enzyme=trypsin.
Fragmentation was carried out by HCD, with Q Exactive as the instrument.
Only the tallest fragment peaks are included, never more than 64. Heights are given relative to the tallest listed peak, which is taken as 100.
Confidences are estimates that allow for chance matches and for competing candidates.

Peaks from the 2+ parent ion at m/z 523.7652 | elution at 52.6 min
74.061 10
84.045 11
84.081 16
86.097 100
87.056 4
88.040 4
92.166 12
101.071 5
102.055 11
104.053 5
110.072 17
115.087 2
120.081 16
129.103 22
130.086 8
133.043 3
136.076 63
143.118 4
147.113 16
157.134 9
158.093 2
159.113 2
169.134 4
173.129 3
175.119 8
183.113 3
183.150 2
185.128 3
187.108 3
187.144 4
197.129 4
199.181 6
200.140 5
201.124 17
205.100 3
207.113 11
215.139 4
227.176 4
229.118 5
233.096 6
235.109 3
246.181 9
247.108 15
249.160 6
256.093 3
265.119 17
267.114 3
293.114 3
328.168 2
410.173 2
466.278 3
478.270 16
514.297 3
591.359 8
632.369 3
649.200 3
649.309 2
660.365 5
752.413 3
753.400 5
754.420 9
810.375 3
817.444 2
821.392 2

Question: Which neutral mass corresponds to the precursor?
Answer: 1045.516 Da, from (m/z − 1.00728) × 2.

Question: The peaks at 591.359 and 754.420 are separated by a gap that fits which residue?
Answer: The distance between the peaks is 163.061, which fits the residue mass of tyrosine (Y), 163.063.

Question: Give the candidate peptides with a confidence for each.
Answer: EYYITMVK (0.99)

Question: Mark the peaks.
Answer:
  74.061 imm T
  84.045 imm E-H2O
  84.081 imm K-NH3
  86.097 imm L/I
  102.055 a1+
  104.053 imm M
  129.103 y1-H2O+
  130.086 y1-NH3+
  136.076 imm Y
  147.113 y1+
  187.144 int. IT-CO
  197.129 int. IT-H2O
  205.100 int. TM-CO
  215.139 int. IT
  233.096 int. TM
  246.181 y2+
  265.119 a2+
  293.114 b2+
  478.270 y4+
  591.359 y5+
  754.420 y6+